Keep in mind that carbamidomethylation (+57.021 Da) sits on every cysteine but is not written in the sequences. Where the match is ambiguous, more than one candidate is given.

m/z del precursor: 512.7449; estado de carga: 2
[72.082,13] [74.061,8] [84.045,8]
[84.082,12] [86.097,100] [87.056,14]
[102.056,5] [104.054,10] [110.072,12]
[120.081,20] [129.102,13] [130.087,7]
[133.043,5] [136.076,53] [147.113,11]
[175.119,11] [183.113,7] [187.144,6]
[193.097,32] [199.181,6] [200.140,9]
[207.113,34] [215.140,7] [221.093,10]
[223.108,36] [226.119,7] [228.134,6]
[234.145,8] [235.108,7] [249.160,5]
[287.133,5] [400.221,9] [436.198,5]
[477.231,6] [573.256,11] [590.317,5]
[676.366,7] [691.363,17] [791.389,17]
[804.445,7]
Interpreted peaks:
m/z 147.113: y1 +K
m/z 228.134: b2 +LN
m/z 129.102: y1-H2O
m/z 130.087: y1-NH3
m/z 200.140: a2
m/z 72.082: immonium V
m/z 84.045: immonium E-H2O
m/z 84.082: immonium K-NH3
m/z 86.097: immonium L/I
m/z 87.056: immonium N
m/z 102.056: immonium E
m/z 120.081: immonium F
m/z 133.043: immonium C(cam)
Likeliest peptide: LNCVDFEK 90%
Modified residues: only the fixed ones | Molecular formula: C44H69N11O15S | Theoretical neutral mass: 1023.4695 Da | Explained intensity: 39% | Order taken from the database: L1-N2, C3-E7

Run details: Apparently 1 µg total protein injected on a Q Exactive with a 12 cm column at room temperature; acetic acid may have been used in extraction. The proteins underwent trypsin digestion. The method of fragmentation was HCD.